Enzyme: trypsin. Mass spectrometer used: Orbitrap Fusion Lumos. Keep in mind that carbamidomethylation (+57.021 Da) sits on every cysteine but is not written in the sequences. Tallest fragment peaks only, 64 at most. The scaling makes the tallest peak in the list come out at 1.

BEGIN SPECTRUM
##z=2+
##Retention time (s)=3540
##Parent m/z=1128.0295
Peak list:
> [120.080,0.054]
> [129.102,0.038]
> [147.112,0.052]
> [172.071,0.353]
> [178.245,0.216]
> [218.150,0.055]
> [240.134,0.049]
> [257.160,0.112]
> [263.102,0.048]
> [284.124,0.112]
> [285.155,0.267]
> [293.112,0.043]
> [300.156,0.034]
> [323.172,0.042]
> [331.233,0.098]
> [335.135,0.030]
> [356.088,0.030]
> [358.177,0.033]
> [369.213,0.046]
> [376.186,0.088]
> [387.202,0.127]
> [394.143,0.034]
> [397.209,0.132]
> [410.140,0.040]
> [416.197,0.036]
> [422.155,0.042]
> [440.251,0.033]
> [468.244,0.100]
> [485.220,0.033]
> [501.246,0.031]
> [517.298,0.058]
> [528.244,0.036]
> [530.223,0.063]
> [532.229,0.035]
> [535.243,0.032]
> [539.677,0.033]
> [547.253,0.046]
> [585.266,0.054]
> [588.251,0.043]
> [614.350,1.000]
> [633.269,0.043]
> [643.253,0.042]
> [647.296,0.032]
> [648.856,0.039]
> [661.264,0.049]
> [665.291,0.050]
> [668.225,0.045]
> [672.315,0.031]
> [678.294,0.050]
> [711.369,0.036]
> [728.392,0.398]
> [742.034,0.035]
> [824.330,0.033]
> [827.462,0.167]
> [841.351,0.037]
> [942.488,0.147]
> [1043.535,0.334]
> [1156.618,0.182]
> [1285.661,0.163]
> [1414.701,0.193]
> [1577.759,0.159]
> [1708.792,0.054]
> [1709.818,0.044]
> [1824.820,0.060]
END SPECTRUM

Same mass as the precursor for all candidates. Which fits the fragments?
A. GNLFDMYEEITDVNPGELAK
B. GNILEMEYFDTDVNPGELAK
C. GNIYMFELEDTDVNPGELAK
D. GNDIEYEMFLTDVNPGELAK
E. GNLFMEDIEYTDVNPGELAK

Candidate A: GNLFDMYEEITDVNPGELAK. Ion types: b and y; matched: 19 for A, 11 for B, 11 for C, 11 for D and 11 for E.

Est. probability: 99%
What each peak is: 120.080 immonium F | 129.102 y1-H2O | 147.112 y1 | 172.071 b2 | 218.150 y2 | 257.160 a3 | 263.102 int(FD) | 284.124 int(PGE) | 285.155 b3 | 293.112 int(YE) | 300.156 int(GEL) | 331.233 y3 | 376.186 int(LFD) | 394.143 int(FDM) | 397.209 int(PGEL) | 410.140 int(DMY) | 422.155 int(YEE) | 468.244 int(PGELA) | 517.298 y5 | 530.223 b5-NH3 | 535.243 int(YEEI) | 547.253 b5 | 614.350 y6 | 661.264 b6-NH3 | 678.294 b6 | 711.369 y7-NH3 | 728.392 y7 | 824.330 b7-NH3 | 827.462 y8 | 841.351 b7 | 942.488 y9 | 1043.535 y10 | 1156.618 y11 | 1285.661 y12 | 1414.701 y13 | 1577.759 y14 | 1708.792 y15